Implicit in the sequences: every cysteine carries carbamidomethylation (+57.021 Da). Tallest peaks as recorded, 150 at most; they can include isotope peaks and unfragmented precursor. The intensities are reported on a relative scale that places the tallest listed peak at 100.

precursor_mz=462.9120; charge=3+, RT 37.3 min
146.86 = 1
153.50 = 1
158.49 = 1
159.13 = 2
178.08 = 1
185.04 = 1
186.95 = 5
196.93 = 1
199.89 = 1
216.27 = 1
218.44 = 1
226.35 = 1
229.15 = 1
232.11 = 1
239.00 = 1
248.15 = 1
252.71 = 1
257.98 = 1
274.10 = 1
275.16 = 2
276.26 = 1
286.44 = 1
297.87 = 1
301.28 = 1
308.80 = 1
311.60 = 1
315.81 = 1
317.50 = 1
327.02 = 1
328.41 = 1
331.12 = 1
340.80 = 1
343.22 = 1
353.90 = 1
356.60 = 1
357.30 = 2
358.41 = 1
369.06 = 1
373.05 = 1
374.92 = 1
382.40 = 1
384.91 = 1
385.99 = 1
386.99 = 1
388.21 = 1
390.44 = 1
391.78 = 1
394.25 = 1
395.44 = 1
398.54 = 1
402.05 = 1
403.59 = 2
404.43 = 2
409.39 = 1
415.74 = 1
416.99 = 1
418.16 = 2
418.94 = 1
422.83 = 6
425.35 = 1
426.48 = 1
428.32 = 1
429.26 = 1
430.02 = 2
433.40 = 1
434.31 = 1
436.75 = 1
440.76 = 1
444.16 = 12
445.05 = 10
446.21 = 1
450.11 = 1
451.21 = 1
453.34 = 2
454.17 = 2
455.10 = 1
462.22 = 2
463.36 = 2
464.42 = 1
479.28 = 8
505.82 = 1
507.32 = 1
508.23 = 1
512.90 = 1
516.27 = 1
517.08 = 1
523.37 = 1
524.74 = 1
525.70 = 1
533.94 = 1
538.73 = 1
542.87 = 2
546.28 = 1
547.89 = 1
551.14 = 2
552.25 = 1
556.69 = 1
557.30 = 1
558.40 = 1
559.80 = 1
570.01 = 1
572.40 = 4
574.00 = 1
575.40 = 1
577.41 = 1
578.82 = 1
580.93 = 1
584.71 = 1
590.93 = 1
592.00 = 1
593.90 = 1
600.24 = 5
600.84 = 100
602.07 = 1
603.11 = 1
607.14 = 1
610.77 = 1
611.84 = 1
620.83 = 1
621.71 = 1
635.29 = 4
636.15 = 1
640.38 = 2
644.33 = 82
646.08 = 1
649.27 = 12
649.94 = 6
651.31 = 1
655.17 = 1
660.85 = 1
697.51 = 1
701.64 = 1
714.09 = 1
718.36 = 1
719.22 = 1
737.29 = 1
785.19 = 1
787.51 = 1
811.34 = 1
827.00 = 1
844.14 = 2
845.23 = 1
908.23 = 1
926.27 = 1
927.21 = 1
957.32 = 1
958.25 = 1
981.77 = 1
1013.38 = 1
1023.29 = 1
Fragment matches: y2 = 275.16, y4 = 551.14, y7^2 = 422.83, y8^2 = 479.28, y9^2 = 572.40, y10^2 = 600.84, y11^2 = 644.33, b2 = 186.95, b6 = 600.24, y11-18^2 = 635.29, y4+i = 552.25
First choice: VSGWLGHVFEQK
P(correct): 0.99
Mods: none | Chemical formula: C65H95N17O17 | Calculated monoisotopic mass: 1385.7092 Da | Intensity explained: 62% | Bond coverage: 8 of 11 | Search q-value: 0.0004 | Protein: Citrate synthase (C8U37_101224, A0A2T5IRC6) | Position in protein: 337-348 | Organism: Trichococcus patagoniensis

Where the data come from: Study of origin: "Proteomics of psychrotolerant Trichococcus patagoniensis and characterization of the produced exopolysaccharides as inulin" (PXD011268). Organism of origin: Trichococcus patagoniensis. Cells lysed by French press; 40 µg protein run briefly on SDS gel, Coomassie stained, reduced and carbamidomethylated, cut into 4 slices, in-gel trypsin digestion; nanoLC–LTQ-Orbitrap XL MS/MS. The sample: strain: DSM 18806T; material: cells; treatment: growth at 30 °C; extract: French press lysate, in-gel tryptic digest; fraction: gel slice c. Protease used: trypsin. The fragments were produced by CID. Fragment tolerance: 0.5 m/z.